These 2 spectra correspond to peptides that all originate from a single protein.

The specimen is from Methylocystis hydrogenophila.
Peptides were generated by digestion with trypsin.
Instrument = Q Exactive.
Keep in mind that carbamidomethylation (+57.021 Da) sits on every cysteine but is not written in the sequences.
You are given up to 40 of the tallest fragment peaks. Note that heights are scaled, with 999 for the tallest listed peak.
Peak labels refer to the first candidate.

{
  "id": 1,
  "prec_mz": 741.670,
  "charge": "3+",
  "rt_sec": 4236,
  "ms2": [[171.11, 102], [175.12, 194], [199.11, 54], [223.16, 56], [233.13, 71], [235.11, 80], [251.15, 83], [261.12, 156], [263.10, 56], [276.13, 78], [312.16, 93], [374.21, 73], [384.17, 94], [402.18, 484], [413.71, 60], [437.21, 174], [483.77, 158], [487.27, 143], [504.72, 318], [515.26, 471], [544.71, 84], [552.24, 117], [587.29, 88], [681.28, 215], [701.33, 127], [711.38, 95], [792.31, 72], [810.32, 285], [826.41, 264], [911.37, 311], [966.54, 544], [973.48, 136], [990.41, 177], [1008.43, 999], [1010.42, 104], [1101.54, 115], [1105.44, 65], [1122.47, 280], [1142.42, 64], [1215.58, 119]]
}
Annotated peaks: 175.12 -> y1, 437.21 -> y3, 552.24 -> y4, 681.28 -> y5, 810.32 -> y6, 911.37 -> y7, 1008.43 -> y8, 504.72 -> y8++, 1122.47 -> y9, 402.18 -> b3, 515.26 -> b4, 711.38 -> b6, 826.41 -> b7, 413.71 -> b7++, 973.48 -> b8, 1101.54 -> b9, 1215.58 -> b10, 792.31 -> y6-H2O, 990.41 -> y8-H2O, 1105.44 -> y9-NH3, 384.17 -> b3-H2O, 487.27 -> a4, 171.11 -> internal PT-CO, 199.11 -> internal PT, 223.16 -> internal HI-CO, 235.11 -> internal DF-CO, 251.15 -> internal HI, 263.10 -> internal DF, 276.13 -> internal FQ, 312.16 -> internal PVD, 587.29 -> internal PVDFQ, 701.33 -> internal PVDFQN
Suggested sequence: YTHIPVDFQNPTEEDFDR, 0.99

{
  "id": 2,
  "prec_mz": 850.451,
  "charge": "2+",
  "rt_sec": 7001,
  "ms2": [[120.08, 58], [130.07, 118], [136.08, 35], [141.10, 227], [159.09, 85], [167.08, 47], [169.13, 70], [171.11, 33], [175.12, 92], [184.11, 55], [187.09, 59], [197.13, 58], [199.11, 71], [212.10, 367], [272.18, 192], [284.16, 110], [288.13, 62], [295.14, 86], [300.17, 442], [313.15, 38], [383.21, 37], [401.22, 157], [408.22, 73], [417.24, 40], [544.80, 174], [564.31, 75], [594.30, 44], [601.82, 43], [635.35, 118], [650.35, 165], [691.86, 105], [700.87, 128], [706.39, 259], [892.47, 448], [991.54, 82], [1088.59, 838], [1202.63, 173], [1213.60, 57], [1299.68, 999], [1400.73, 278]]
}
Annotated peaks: 175.12 -> y1, 417.24 -> y3, 564.31 -> y4, 635.35 -> y5, 706.39 -> y6, 892.47 -> y7, 991.54 -> y8, 1088.59 -> y9, 544.80 -> y9++, 1202.63 -> y10, 601.82 -> y10++, 1299.68 -> y11, 650.35 -> y11++, 1400.73 -> y12, 700.87 -> y12++, 300.17 -> b2, 401.22 -> b3, 691.86 -> y12-H2O++, 383.21 -> b3-H2O, 594.30 -> b5-H2O, 272.18 -> a2, 169.13 -> internal PV-CO, 171.11 -> internal TP-CO, 184.11 -> internal PN-CO, 197.13 -> internal PV, 199.11 -> internal TP, 212.10 -> internal PN, 288.13 -> internal WT, 295.14 -> internal TPN-H2O, 313.15 -> internal TPN, 408.22 -> internal PNPV, 120.08 -> immonium F, 159.09 -> immonium W
Suggested sequence: IWTPNPVWAAFIER, 0.99

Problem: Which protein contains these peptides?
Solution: DSP-PTPase phosphatase fused to NAD+ Kinase domain-containing protein (F7D13_05085, A0ABX6EF94, Methylocystis rosea).

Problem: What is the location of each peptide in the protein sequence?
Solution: YTHIPVDFQNPTEEDFDR (69-86), IWTPNPVWAAFIER (134-147).

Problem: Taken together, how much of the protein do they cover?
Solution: Together they cover 32 out of 155 residues (21%).